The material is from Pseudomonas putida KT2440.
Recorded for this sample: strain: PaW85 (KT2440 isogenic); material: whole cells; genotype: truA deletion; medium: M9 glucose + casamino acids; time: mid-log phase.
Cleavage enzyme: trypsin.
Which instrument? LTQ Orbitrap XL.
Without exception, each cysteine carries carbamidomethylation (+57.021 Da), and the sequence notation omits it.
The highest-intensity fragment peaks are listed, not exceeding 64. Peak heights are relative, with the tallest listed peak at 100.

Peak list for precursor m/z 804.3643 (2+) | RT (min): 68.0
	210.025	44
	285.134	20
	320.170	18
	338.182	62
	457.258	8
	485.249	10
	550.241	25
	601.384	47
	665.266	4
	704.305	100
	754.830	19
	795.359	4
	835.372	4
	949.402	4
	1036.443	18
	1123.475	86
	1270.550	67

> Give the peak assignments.
704.305 = y(13)++, 1123.475 = y(11), 1270.550 = y(12), 338.182 = b(3), 550.241 = y(5), 285.134 = int(HF), 754.830 = y(14)++, 320.170 = b(3)-H2O, 1036.443 = y(10), 485.249 = b(4), 457.258 = a(4), 835.372 = y(8), 795.359 = precursor-H2O++, 665.266 = y(6)

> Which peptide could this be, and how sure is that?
{"VTHFSSNGLDSACGR": 0.99}

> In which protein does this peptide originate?
Uncharacterized protein (PP_0673, Q88Q25), residues 11 to 25.

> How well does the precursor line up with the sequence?
The theoretical value, m/z 804.3652, yields a relative error of -1.1 ppm.

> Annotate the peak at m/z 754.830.
The ion at m/z 754.830 is y(14)++, corresponding to the last 14 residues (THFSSNGLDSACGR), charge 2+.